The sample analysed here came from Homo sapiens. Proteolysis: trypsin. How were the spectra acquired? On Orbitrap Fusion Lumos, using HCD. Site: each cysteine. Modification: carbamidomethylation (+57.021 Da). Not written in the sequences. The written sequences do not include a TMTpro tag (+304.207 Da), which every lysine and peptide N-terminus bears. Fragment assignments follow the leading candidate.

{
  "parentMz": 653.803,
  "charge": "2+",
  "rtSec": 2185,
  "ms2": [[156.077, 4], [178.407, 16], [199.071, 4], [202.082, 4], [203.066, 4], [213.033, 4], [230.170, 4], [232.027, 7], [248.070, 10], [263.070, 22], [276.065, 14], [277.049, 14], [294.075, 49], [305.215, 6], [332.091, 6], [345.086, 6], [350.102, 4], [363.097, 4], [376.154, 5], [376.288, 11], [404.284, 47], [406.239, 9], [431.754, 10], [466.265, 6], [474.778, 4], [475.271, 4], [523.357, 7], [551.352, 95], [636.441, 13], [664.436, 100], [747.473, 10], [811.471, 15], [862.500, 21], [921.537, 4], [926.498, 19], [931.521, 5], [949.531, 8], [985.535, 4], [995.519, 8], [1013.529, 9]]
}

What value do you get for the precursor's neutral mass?
In daltons, 1305.591, from (m/z − 1.00728) × 2.

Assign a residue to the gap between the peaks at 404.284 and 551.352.
The peaks are 147.068 apart, matching phenylalanine (F) with residue mass 147.068.

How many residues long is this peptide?
Residues: 8.

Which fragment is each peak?
294.075 y2 +CD, 404.284 b1 +V, 551.352 b2 +F, 664.436 b3 +I, 811.471 b4 +M[Oxidation], 926.498 b5 +D, 1013.529 b6 +S, 276.065 y2-H2O, 363.097 y3-H2O, 747.473 b4-CH4SO, 862.500 b5-CH4SO, 949.531 b6-CH4SO, 995.519 b6-H2O, 376.288 a1, 523.357 a2, 636.441 a3, 985.535 a6, 203.066 int(DS), 248.070 int(SC), 263.070 int(M[Oxidation]D), 332.091 int(M[Oxidation]DS-H2O), 350.102 int(M[Oxidation]DS), 376.154 int(IM[Oxidation]D), 305.215 whole tag

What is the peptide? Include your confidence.
VFIM[Oxidation]DSCD, 0.99

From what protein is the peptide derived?
Heat shock protein HSP 90-beta (HSP90AB1, P08238), residues 360 to 367 (not unique: other genes encoding it, 1).

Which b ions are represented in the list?
b1, b2, b3, b4, b5 and b6.

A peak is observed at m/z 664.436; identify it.
That peak, m/z 664.436, is b3: the first 3 residues (VFI), charge 1+.